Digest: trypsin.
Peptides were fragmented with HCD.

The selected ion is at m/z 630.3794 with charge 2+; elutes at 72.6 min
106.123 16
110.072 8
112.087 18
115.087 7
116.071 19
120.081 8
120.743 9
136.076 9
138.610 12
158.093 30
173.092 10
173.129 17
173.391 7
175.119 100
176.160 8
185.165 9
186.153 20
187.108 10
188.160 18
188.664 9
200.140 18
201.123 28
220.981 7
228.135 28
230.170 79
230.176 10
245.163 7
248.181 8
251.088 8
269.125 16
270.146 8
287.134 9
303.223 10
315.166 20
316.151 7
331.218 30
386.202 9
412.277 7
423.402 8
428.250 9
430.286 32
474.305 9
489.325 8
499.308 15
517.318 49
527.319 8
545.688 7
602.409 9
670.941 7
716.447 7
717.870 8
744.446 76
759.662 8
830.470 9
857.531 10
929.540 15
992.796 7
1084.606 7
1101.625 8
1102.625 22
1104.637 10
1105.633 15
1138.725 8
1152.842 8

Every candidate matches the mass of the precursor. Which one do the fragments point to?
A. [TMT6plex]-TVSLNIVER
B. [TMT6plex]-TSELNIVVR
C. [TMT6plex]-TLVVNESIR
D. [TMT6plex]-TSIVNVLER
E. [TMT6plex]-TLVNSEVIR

Answer: A
The b and y ion matches total 8 for A, 3 for B, 3 for C, 4 for D and 4 for E.

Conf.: very high
Peaks accounted for:
112.087	R-NH3 immonium
158.093	y1-NH3+
175.119	y1+
230.170	cleaved tag
287.134	y2-NH3+
303.223	a1+
315.166	internal-SLN
331.218	b1+
386.202	y3-NH3+
412.277	b2-H2O+
428.250	internal-SLNI
430.286	b2+
489.325	a3+
499.308	b3-H2O+
517.318	b3+
716.447	a5+
744.446	b5+
830.470	y7+
857.531	b6+
929.540	y8+